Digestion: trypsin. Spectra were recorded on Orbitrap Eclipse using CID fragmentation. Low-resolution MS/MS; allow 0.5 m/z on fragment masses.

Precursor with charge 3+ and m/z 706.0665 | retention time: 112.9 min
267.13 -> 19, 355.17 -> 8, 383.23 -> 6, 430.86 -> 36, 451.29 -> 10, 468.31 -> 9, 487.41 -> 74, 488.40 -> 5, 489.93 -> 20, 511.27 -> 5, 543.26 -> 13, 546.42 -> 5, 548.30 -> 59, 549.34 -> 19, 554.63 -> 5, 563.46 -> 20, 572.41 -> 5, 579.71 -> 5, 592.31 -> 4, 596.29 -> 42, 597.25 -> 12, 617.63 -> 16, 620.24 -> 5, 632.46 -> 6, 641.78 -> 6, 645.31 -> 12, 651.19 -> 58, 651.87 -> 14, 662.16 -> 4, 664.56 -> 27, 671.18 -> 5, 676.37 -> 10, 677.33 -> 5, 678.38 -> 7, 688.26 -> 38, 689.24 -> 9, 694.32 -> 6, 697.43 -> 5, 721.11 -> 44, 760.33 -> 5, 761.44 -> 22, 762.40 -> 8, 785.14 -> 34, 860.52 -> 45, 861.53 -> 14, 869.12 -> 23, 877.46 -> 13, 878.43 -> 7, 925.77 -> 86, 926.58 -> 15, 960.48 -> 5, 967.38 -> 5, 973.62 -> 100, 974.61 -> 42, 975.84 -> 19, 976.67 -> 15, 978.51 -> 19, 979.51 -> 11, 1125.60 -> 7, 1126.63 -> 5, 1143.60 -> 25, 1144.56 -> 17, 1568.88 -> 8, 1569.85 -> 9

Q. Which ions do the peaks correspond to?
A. 267.13 -> y(2), 451.29 -> y(4), 548.30 -> y(5), 676.37 -> y(6), 1143.60 -> y(10), 632.46 -> b(3), 761.44 -> b(4), 860.52 -> b(5), 430.86 -> b(5)++, 973.62 -> b(6), 487.41 -> b(6)++, 664.56 -> b(9)++, 721.11 -> b(10)++, 1568.88 -> b(11), 785.14 -> b(11)++, 869.12 -> b(13)++, 925.77 -> b(14)++, 1125.60 -> y(10)-H2O, 549.34 -> y(5) 13C, 677.33 -> y(6) 13C, 762.40 -> b(4) 13C, 861.53 -> b(5) 13C, 974.61 -> b(6) 13C, 1126.63 -> y(10)-H2O 13C, 1144.56 -> y(10) 13C, 1569.85 -> b(11) 13C

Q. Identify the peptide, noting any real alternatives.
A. {"(tmtpro)-VDIEVLPQELQPALTF": "99%"}

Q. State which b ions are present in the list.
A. b3, b4, b5, b6, b9, b10, b11, b13 and b14.

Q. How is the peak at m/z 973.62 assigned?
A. The annotation at m/z 973.62 is b(6), which stands for the first 6 residues (VDIEVL), charge 1+.

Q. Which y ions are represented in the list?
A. y2, y4, y5, y6 and y10.